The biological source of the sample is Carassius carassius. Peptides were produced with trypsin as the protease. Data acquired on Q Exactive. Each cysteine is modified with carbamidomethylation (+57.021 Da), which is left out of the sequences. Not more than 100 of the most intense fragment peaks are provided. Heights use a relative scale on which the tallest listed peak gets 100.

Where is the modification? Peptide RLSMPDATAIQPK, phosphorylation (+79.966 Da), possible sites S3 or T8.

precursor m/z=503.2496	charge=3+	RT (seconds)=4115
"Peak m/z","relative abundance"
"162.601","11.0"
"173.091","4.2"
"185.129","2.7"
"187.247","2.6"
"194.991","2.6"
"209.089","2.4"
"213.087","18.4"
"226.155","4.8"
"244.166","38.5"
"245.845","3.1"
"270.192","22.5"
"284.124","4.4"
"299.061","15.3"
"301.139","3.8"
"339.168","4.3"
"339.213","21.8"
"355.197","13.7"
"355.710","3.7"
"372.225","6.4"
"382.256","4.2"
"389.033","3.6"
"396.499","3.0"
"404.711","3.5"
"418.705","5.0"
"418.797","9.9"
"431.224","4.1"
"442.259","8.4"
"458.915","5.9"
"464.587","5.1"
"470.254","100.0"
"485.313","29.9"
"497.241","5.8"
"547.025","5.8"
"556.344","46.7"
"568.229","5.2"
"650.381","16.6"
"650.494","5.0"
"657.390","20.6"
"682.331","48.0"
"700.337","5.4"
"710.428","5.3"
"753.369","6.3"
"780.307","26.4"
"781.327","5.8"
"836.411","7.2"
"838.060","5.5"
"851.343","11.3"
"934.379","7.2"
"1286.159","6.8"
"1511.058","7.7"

The modification is on S3: RLS(ph)MPDATAIQPK. Supporting ion data: y6 at 657.390, b6 at 780.307 and b7 at 851.343. Fit: S3, not T8.

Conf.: confident
Annotation:
173.091 int. AT
185.129 int. AI
213.087 int. PD
226.155 y2-H2O
244.166 y2
270.192 b2
284.124 int. PDA
339.213 b3-H3PO4
355.197 y3-NH3
355.710 y7-H2O++
372.225 y3
470.254 b4-H3PO4
485.313 y4
497.241 prec-H2O+++
556.344 y5
568.229 b4
657.390 y6
682.331 b6-H3PO4
710.428 y7-H2O
753.369 b7-H3PO4
780.307 b6
851.343 b7
934.379 b8-H2O